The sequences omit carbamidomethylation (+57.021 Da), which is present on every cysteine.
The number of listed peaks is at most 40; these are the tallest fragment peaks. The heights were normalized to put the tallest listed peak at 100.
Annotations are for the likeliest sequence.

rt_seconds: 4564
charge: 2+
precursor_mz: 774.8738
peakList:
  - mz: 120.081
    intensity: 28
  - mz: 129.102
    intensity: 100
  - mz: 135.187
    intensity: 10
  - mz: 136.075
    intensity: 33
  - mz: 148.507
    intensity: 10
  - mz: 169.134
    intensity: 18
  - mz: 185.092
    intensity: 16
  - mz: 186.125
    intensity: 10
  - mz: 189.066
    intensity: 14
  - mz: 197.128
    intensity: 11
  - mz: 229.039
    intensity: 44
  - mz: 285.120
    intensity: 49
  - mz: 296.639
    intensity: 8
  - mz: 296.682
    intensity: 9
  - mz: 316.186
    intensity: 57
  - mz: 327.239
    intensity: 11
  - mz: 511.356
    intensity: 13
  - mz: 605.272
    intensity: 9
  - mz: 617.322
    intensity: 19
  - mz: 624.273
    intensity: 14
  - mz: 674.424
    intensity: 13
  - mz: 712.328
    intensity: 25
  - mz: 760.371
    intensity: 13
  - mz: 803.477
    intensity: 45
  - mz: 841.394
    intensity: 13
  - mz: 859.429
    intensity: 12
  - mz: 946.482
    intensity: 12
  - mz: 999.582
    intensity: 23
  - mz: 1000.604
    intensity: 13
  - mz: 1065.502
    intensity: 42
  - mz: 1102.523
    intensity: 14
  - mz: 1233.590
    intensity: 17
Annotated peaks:
y3	316.186
b7	760.371
b8	859.429
b10	1102.523
Top candidate: KACLDTAVENMPSL [probable]
Calculated monoisotopic mass: 1547.7324 Da
Observed mass: 1547.733 Da
Order taken from the database: K1-A7, E9-N10, P12-L14

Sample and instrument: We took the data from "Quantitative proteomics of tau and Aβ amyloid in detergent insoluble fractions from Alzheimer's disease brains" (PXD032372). Taxon: Homo sapiens. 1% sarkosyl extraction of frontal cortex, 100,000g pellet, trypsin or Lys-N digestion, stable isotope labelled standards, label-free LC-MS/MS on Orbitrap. Sample details: material: frontal cortex; clinical group: Alzheimer's disease. The sample was digested using Lys-N. For these measurements the instrument was Orbitrap Eclipse and fragmentation was done by HCD.